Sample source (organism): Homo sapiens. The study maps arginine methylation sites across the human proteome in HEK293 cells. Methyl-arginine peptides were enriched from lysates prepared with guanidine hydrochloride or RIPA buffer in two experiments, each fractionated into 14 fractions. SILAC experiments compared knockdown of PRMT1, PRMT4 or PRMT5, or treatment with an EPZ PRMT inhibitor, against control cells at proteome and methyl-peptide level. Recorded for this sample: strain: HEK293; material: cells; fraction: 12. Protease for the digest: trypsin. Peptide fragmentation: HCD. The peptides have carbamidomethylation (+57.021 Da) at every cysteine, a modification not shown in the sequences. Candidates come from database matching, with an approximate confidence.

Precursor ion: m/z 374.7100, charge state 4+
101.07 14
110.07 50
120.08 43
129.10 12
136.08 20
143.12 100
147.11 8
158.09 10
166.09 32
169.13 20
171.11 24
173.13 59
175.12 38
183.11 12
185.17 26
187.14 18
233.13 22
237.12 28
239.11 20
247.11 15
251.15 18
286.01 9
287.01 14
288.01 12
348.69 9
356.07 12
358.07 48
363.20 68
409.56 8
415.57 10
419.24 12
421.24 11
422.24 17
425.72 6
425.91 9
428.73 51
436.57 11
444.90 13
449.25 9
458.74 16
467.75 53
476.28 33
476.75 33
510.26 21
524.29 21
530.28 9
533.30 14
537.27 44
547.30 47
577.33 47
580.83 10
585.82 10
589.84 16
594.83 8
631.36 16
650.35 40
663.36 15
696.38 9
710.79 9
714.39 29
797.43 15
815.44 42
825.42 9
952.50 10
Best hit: AVM[+15.9949]LLHTHTITSR - confident, 99%
Modified residues: oxidation on M3
Formula: C64H110N20O19S
Calculated monoisotopic mass: 1494.7977 Da
Error: +8.8 ppm
Share of listed intensity explained: 48%
Taxon: Homo sapiens
Residues the ladder does not order: A1-V2, T11-S12
Ion assignments:
101.07 14 none
110.07 50 Imm-H
120.08 43 none
129.10 12 none
136.08 20 none
143.12 100 a2
147.11 8 none
158.09 10 y1-NH3
166.09 32 none
169.13 20 none
171.11 24 b2
173.13 59 none
175.12 38 y1
183.11 12 none
185.17 26 none
187.14 18 none
233.13 22 none
237.12 28 none
239.11 20 internal-HT
247.11 15 internal-VM[+15.9949]
251.15 18 internal-LH
286.01 9 none
287.01 14 none
288.01 12 none
348.69 9 y6-H2O++
356.07 12 none
358.07 48 none
363.20 68 y3
409.56 8 none
415.57 10 none
419.24 12 none
421.24 11 none
422.24 17 none
425.72 6 none
425.91 9 none
428.73 51 none
436.57 11 none
444.90 13 none
449.25 9 none
458.74 16 none
467.75 53 y8-H2O++
476.28 33 y4
476.75 33 y8++
510.26 21 none
524.29 21 y9-H2O++
530.28 9 none
533.30 14 y9++
537.27 44 none
547.30 47 none
577.33 47 y5
580.83 10 y10-H2O++
585.82 10 none
589.84 16 y10++
594.83 8 none
631.36 16 y11-CH4SO++
650.35 40 none
663.36 15 y11++
696.38 9 y6-H2O
710.79 9 none
714.39 29 y6
797.43 15 y7-H2O
815.44 42 y7
825.42 9 none
952.50 10 y8